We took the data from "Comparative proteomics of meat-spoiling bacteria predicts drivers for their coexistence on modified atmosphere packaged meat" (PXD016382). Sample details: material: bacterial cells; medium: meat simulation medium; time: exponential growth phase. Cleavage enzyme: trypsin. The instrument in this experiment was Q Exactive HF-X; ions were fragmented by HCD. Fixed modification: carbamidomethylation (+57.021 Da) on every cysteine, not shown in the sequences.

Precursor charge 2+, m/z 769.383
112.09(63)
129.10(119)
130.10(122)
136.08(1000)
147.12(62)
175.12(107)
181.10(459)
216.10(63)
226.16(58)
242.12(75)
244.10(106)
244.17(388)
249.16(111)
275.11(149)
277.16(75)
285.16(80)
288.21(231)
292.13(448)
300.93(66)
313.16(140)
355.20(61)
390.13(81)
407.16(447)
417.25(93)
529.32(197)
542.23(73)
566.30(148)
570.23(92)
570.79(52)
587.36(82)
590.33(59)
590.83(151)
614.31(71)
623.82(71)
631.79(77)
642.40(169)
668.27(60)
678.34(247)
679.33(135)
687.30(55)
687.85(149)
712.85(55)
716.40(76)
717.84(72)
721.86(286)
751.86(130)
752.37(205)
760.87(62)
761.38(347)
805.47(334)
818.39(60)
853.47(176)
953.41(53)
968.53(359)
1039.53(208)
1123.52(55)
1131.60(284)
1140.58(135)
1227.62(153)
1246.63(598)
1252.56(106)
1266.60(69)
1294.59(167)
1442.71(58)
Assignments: 147.12 (y1 +K), 244.17 (y2 +P), 529.32 (y4 +RE), 642.40 (y5 +I), 805.47 (y6 +Y), 968.53 (y7 +Y), 1131.60 (y8 +Y), 566.30 (y8(2+)), 1246.63 (y9 +D), 623.82 (y9(2+)), 687.85 (y10(2+) +Q), 292.13 (b2 +YQ), 407.16 (b3 +D), 570.23 (b4 +Y), 1294.59 (b9), 129.10 (y1-H2O), 226.16 (y2-H2O), 355.20 (y3-H2O), 679.33 (y10-NH3(2+)), 275.11 (b2-NH3), 390.13 (b3-NH3), 542.23 (a4), 1266.60 (a9), 760.87 (precursor-NH3(2+)), 216.10 (int(QD-CO)), 244.10 (int(QD)), 249.16 (int(YI-CO)), 277.16 (int(YI)), 112.09 (imm(R-NH3)), 136.08 (imm(Y))
Assignment: YQDYYYIREPK, very high, 99%
Modified residues: none | Formula: C73H100N16O21 | Calculated mass: 1536.7249 Da | Intensity explained: 58% | Bonds covered: 9 of 10 | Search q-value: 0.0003 | Observed mass: 1536.751 Da